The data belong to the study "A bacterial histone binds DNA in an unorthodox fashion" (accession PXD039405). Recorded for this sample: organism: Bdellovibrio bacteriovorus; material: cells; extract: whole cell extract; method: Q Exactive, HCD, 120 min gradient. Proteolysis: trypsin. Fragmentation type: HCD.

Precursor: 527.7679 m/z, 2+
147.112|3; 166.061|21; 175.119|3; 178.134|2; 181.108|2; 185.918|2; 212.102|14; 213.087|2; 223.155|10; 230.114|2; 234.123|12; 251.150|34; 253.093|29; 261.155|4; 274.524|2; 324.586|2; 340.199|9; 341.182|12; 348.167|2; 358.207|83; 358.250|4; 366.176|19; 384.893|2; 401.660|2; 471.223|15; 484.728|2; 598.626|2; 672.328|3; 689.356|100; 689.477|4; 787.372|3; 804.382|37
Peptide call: IHDPTTTNR (prob. 99%)
Mods: none
Molecular formula: C43H71N15O16
Theoretical neutral mass: 1053.5203 Da
Error: +0.9 ppm
Explained intensity: 58%
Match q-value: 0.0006
From protein: Peptide methionine sulfoxide reductase MsrA (msrA, Q6MP12)
Protein positions: 111-119
Species: Bdellovibrio bacteriovorus
Observed mass: 1053.521 Da
Stretches of unproven order: P4-N8
Fragment ions: 175.119 [y_1], 213.087 [DP internal], 223.155 [a_2], 251.150 [b_2], 253.093 [HD internal], 348.167 [b_3-H2O], 366.176 [b_3], 471.223 [y_8²⁺], 672.328 [y_6-NH3], 689.356 [y_6], 804.382 [y_7]